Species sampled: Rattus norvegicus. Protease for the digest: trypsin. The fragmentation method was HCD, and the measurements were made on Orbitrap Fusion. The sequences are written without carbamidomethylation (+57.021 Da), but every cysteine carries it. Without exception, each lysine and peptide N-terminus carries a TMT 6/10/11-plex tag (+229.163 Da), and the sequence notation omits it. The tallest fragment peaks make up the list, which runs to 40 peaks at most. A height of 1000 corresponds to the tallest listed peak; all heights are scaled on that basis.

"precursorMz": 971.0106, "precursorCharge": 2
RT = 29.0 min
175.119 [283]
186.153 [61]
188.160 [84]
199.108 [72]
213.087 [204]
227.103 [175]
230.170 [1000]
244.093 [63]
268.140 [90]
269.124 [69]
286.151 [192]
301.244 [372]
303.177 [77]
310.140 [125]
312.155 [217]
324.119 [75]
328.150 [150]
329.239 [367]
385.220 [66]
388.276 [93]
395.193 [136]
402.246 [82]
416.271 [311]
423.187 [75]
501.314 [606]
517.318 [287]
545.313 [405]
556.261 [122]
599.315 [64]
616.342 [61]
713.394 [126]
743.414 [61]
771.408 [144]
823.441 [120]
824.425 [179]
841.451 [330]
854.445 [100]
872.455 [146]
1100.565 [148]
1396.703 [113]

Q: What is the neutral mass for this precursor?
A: 1940.007 Da; that is (m/z − 1.00728) times 2.

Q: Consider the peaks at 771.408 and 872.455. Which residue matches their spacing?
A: Measured gap 101.047 versus residue mass 101.048: a match to threonine (T).

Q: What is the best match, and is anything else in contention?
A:
1. VSEPETIDQPDVVQR (prob. 99%)

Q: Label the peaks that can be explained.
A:
175.119 → y1
199.108 → internal-EP-CO
213.087 → internal-PD
227.103 → internal-EP
230.170 → cleaved tag
244.093 → internal-DQ
286.151 → y2-NH3
301.244 → a1
303.177 → y2
310.140 → internal-PET-H2O
312.155 → internal-PDV
328.150 → internal-PET
329.239 → b1
385.220 → y3-NH3
388.276 → a2
402.246 → y3
416.271 → b2
501.314 → y4
517.318 → a3
545.313 → b3
556.261 → internal-PETID
599.315 → y5-NH3
616.342 → y5
713.394 → y6
743.414 → a5
771.408 → b5
823.441 → y7-H2O
824.425 → y7-NH3
841.451 → y7
854.445 → b6-H2O
872.455 → b6
1100.565 → b8
1396.703 → y12

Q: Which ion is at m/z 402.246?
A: The m/z 402.246 peak is y3, meaning the last 3 residues (VQR), charge 1+.

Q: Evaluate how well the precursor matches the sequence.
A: Calculated m/z: 971.0100; error: +0.7 ppm.

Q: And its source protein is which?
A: ARFGEF family member 3 (Arfgef3, A0A8I5ZMK5), residues 547 to 561 (other genes whose proteins hold it: 1).